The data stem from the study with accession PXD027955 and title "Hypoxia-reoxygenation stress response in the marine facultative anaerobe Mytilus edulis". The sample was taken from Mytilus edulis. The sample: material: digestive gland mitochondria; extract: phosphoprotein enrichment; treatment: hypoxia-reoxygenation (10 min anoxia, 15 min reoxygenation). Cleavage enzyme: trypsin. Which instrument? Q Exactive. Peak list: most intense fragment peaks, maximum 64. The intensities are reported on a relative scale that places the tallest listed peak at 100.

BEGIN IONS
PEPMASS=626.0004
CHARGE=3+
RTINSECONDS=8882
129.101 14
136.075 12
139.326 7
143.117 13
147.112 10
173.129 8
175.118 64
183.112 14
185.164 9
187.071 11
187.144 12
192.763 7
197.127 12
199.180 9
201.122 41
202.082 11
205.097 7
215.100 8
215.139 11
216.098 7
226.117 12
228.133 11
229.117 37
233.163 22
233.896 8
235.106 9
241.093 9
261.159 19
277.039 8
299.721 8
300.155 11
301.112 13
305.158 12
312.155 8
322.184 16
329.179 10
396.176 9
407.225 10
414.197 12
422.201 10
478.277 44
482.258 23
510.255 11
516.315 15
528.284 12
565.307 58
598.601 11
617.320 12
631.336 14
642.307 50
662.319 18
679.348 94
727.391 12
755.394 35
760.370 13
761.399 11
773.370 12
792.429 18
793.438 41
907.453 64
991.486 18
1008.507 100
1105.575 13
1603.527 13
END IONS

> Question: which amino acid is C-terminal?
Arginine (R).

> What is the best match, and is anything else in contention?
{"LDLGENLLTDLNSGVFR": 0.99}

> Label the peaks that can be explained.
y1 at 175.118; internal GE at 187.071; internal LT-CO at 187.144; internal LT-H2O at 197.127; a2 at 201.122; internal NS at 202.082; internal LT at 215.139; internal NL at 228.133; b2 at 229.117; internal LGE at 300.155; internal GEN at 301.112; y2-NH3 at 305.158; y2 at 322.184; internal LGEN at 414.197; y4 at 478.277; b5-H2O at 510.255; y5 at 565.307; b6 at 642.307; y6-NH3 at 662.319; y6 at 679.348; a7 at 727.391; b7 at 755.394; y7 at 792.429; y8 at 907.453; y9-NH3 at 991.486; y9 at 1008.507

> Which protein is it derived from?
CPN2 (MEDL_22407, A0A8S3RJI7), residues 157 to 173; number of other genes with the same peptide: 1.

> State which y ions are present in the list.
y1, y2, y4, y5, y6, y7, y8 and y9.